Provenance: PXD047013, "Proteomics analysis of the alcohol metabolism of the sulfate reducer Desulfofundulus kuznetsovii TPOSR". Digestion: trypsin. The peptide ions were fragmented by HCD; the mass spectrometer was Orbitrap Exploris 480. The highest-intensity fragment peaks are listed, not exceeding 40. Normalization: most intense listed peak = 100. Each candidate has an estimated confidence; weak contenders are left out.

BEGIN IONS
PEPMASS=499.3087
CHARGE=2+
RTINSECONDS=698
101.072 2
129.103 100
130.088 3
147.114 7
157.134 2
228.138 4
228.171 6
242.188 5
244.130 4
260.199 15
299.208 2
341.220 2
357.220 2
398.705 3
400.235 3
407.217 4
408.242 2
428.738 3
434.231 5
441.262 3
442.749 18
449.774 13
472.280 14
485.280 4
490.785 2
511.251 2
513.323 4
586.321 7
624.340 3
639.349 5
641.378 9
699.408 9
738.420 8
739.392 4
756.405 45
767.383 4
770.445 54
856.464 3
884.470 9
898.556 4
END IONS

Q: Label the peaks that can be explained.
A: 147.114 is y1+ +K | 260.199 is y2+ +L | 472.280 is y4+ +PD | 586.321 is y5+ +N | 699.408 is y6+ +L | 770.445 is y7+ +A | 449.774 is y8++ +K | 228.171 is b2+ +VK | 299.208 is b3+ +A | 738.420 is b7+ | 129.103 is y1-H2O+ | 130.088 is y1-NH3+ | 242.188 is y2-H2O+ | 441.262 is y8-NH3++

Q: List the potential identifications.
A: VKALNPDLK (prob. 99%)